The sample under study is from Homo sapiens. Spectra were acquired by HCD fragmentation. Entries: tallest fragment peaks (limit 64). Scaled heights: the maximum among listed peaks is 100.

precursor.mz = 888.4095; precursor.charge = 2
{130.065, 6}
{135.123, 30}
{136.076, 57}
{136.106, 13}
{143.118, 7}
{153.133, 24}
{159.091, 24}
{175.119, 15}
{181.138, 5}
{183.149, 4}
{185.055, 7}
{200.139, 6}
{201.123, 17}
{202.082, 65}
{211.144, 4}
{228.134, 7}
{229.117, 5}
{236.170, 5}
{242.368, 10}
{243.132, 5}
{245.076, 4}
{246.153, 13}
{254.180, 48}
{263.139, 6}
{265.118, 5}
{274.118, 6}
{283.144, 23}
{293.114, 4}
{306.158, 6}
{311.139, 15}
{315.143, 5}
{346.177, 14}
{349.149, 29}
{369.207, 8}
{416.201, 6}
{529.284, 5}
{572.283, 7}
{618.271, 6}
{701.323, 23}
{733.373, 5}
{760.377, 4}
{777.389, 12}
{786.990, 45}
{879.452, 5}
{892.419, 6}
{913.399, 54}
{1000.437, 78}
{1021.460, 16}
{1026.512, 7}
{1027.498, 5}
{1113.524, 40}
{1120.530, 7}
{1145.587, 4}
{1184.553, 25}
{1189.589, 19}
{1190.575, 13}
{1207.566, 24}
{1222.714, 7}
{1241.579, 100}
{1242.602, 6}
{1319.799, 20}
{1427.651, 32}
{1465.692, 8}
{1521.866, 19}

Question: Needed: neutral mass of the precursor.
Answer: 1774.804 Da, which is the difference m/z − 1.00728 multiplied by 2.

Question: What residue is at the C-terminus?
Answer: R (arginine).

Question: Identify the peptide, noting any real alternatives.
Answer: {"SNFWGALSPDEYYAR": "near certain, 99%"}

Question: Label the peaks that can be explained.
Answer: 1241.579 y11, 1000.437 y8, 202.082 b2, 136.076 imm Y, 913.399 y7, 1113.524 y9, 1427.651 y12, 349.149 b3, 1184.553 y10, 159.091 imm W, 701.323 y5, 201.123 internal LS, 175.119 y1, 246.153 y2, 185.055 b2-NH3, 572.283 y4, 265.118 internal EY-CO, 315.143 internal WGA, 245.076 internal DE, 293.114 internal EY

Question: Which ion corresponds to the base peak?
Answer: The ion y11 gives the peak at m/z 1241.579; it corresponds to the last 11 residues (GALSPDEYYAR), charge 1+.

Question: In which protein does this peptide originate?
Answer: Multifunctional procollagen lysine hydroxylase and glycosyltransferase LH3 (PLOD3, O60568), residues 426 to 440.

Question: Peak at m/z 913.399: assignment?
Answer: m/z: 913.399 | Ion: y7 | Description: the last 7 residues (PDEYYAR), charge 1+

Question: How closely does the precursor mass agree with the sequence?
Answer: Error +5.3 ppm vs. calculated m/z 888.4048.